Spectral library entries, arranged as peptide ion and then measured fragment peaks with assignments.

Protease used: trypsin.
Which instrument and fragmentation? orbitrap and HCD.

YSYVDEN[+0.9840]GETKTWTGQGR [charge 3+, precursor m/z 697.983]
	102.055: 3.6% <imm(E)>
	110.072: 4.1%
	119.050: 3.1%
	120.082: 6.6%
	129.103: 25.0%
	130.087: 7.0%
	136.076: 100.0% <imm(Y)>
	143.119: 3.9%
	147.114: 15.1%
	171.114: 2.7%
	175.120: 5.2% <y1>
	178.087: 3.7%
	184.073: 6.3%
	204.136: 4.2%
	212.068: 6.5%
	215.068: 2.9%
	215.104: 3.2% <int. VD>
	217.084: 4.9% <int. DE-CO>
	223.109: 19.4% <a2>
	226.120: 3.1%
	229.095: 18.6%
	230.152: 4.1% <int. TK>
	233.094: 3.7% <b2-H2O>
	235.146: 9.4%
	244.094: 2.6%
	244.131: 4.6%
	245.078: 3.4% <int. DE>
	246.158: 3.1%
	249.161: 2.7%
	251.104: 14.0% <b2>
	262.140: 12.5%
	277.120: 2.6%
	302.100: 3.5% <int. EN[+0.9840]G>
	310.178: 6.1%
	347.137: 3.2%
	361.211: 4.9%
	375.131: 3.4%
	392.159: 8.1%
	396.158: 5.2% <b3-H2O>
	417.224: 5.7% <y4>
	420.211: 5.1%
	518.272: 10.4% <y5>
	526.254: 4.6%
	610.807: 5.4% <y11(2+)>
	668.324: 6.8% <y12(2+)>
	696.320: 11.4%
	704.352: 10.4% <y6>
	710.316: 3.6%
	732.844: 4.0% <y13(2+)>
	756.343: 5.9%
	790.358: 6.6% <y14(2+)>
	805.401: 19.3% <y7>
	809.385: 4.7%
	823.317: 8.1%
	840.395: 3.1%
	887.388: 9.0%
	933.499: 6.9% <y8>
	936.400: 6.2%
	1000.471: 6.5%
	1034.547: 6.7% <y9>
	1163.574: 2.9%
	1220.606: 3.8% <y11>
	1335.636: 6.0% <y12>
	1579.704: 3.4% <y14>
Est. probability: 0.99

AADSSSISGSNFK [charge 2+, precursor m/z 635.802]
	101.071: 4.8%
	102.055: 4.1%
	110.072: 10.3%
	113.071: 5.0%
	115.087: 37.9% <a2>
	120.081: 14.9% <imm(F)>
	129.103: 100.0% <y1-H2O>
	130.087: 13.6% <y1-NH3>
	136.076: 18.1%
	141.067: 4.2%
	143.082: 39.4% <b2>
	147.114: 23.6% <y1>
	157.062: 5.3% <int. SS-H2O>
	158.093: 7.9%
	159.077: 8.4% <int. AD-CO>
	173.130: 6.0% <int. SI-CO>
	175.072: 9.9% <int. SS>
	175.120: 8.9%
	185.057: 3.9% <int. DS-H2O>
	185.093: 6.2%
	186.088: 8.1%
	186.125: 4.0%
	187.072: 10.4% <int. AD>
	201.125: 6.6% <int. SI>
	202.084: 3.8% <int. SN>
	203.067: 9.7% <int. DS>
	213.088: 3.7%
	217.119: 7.1%
	218.151: 12.5%
	240.136: 17.4%
	244.094: 5.9%
	254.078: 4.1%
	257.126: 4.4%
	258.110: 20.5% <b3>
	272.090: 5.8%
	272.161: 8.5%
	274.105: 5.4% <int. ADS>
	294.183: 11.6% <y2>
	300.120: 4.5%
	306.114: 11.9%
	327.132: 4.2% <b4-H2O>
	328.115: 7.0%
	341.111: 4.4%
	345.143: 6.2% <b4>
	346.139: 6.3% <int. SGSN>
	359.122: 6.7%
	365.220: 7.4%
	391.203: 5.5% <y3-NH3>
	408.227: 9.4% <y3>
	411.154: 4.0%
	429.164: 4.7%
	438.238: 8.2%
	449.239: 4.5%
	495.260: 6.6% <y4>
	552.281: 14.3% <y5>
	639.314: 39.5% <y6>
	752.398: 11.3% <y7>
	768.322: 4.6%
	801.383: 4.1%
	839.435: 13.8% <y8>
	916.406: 6.6%
	926.463: 11.6% <y9>
	1013.471: 17.2%
	1128.524: 6.9% <y11>
Est. probability: 0.99